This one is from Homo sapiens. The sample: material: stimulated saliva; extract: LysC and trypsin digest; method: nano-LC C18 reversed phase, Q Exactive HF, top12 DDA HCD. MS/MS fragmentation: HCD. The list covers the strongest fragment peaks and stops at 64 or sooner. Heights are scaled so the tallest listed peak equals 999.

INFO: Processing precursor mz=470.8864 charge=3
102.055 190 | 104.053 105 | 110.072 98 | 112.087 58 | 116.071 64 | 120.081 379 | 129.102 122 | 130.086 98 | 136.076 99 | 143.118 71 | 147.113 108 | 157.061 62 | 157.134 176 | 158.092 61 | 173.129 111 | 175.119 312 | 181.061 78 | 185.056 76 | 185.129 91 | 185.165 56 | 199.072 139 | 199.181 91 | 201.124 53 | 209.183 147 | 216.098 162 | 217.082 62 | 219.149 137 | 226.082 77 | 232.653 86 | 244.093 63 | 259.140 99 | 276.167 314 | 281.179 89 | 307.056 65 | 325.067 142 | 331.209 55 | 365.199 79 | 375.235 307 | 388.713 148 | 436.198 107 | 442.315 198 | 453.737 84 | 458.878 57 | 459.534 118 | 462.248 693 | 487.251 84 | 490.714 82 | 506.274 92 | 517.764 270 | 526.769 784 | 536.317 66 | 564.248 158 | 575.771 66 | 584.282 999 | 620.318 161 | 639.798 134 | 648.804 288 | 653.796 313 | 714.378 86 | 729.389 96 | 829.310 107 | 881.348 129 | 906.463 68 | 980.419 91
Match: NEDEFRNMVTR
Chance of being right: 99%
Calculated mass: 1409.6358 Da
Share of listed intensity explained: 60%
Observed mass: 1409.637 Da
Stretches of unproven order: none
What each peak is: y9++ (584.282), y8++ (526.769), y7++ (462.248), imm F (120.081), y2 (276.167), y1 (175.119), y3 (375.235), y10++ (648.804), y8-H2O++ (517.764), imm E (102.055), a2 (216.098), y5 (620.318), y6++ (388.713), y10-H2O++ (639.798), internal VT-CO (173.129), imm M (104.053), y2-NH3 (259.140), y4 (506.274), y7-NH3++ (453.737), b2-H2O (226.082), y7-NH3 (906.463), y9-NH3++ (575.771), b2 (244.093), y1-NH3 (158.092), imm R-NH3 (112.087), internal VT (201.124)